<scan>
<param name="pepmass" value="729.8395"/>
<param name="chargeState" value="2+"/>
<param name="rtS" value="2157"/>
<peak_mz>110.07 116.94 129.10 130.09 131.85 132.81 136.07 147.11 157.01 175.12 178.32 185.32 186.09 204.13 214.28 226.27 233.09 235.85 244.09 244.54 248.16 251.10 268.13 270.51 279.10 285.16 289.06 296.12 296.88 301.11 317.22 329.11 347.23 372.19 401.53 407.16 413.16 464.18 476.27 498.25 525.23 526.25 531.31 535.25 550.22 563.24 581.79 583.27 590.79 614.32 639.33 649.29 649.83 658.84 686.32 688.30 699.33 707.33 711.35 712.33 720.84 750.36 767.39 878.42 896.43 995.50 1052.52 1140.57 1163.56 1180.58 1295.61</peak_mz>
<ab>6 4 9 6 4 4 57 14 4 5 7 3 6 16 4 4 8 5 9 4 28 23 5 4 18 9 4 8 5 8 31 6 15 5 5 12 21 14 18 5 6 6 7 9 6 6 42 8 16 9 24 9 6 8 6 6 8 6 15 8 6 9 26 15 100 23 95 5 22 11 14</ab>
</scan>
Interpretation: YDQGVEQYEVTK
Probability correct: 99%
Modified residues: none | Molecular formula: C64H95N15O24 | Calculated monoisotopic mass: 1457.6674 Da | Error: -2.0 ppm | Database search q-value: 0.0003 | Observed mass: 1457.664 Da
Explained peaks: 129.10 (y1-H2O), 130.09 (y1-NH3), 136.07 (Imm-Y), 147.11 (y1), 186.09 (int QG), 244.09 (int DQ), 248.16 (y2), 251.10 (a2), 279.10 (b2), 285.16 (int QGV), 301.11 (int DQG), 347.23 (y3), 407.16 (b3), 464.18 (b4), 476.27 (y4), 498.25 (y8^2), 535.25 (a5), 563.24 (b5), 581.79 (y10-H2O^2), 590.79 (y10^2), 639.33 (y5), 720.84 (precursor-H2O^2), 750.36 (y6-NH3), 767.39 (y6), 878.42 (y7-H2O), 896.43 (y7), 995.50 (y8), 1052.52 (y9), 1163.56 (y10-NH3), 1180.58 (y10), 1295.61 (y11)

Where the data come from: Species listed for the study: Yarrowia lipolytica and Rhodotorula toruloides. The study tests whether lipid accumulation in nitrogen- or phosphorus-limited oleaginous yeasts comes from higher lipid biosynthetic flux or from less dilution by growth, using 13C-glucose tracing and quantitative proteomics in Rhodotorula toruloides and Yarrowia lipolytica. These runs are label-free, absolute-quantification proteomics of R. toruloides lysate spiked with the UPS2 standard and fractionated by reverse-phase HPLC. Conditions of this sample: strain: IFO0880; material: cells; method: label-free data-dependent acquisition, Orbitrap Fusion Lumos. Peptides were generated by digestion with trypsin. The technique used to fragment the peptides was HCD.